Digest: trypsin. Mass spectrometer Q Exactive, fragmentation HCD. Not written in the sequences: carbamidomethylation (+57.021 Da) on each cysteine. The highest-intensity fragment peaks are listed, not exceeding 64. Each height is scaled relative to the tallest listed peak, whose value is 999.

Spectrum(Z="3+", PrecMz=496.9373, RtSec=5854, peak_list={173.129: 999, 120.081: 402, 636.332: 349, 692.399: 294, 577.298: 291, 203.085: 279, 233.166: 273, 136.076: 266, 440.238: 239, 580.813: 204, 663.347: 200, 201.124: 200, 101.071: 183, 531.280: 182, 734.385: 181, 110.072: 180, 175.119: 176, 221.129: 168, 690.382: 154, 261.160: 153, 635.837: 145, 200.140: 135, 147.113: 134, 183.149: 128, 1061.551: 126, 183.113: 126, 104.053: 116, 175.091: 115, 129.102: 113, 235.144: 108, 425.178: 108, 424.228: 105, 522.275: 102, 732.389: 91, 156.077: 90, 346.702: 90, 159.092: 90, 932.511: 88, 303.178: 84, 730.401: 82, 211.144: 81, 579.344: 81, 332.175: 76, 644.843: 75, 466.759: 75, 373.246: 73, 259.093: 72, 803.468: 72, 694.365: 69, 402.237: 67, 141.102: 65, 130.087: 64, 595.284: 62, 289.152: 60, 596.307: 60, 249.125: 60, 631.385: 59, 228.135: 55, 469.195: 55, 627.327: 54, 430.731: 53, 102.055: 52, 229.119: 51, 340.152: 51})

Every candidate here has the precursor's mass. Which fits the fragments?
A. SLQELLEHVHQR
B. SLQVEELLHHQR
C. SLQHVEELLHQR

B, peptide SLQVEELLHHQR.

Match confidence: near certain, 99%
Assigned peaks: 173.129 a(2), 636.332 y(10)-NH3 2+, 577.298 y(4), 440.238 y(3), 580.813 y(9) 2+, 201.124 b(2), 101.071 Q immonium, 531.280 y(8) 2+, 110.072 H immonium, 175.119 y(1), 690.382 y(5), 635.837 y(10)-H2O 2+, 200.140 QV-CO internal, 1061.551 y(8), 183.113 b(2)-H2O, 522.275 y(8)-H2O 2+, 932.511 y(7), 303.178 y(2), 644.843 y(10) 2+, 466.759 y(7) 2+, 259.093 EE internal, 803.468 y(6), 402.237 y(6) 2+, 289.152 y(4) 2+, 228.135 QV internal, 102.055 E immonium, 229.119 VE internal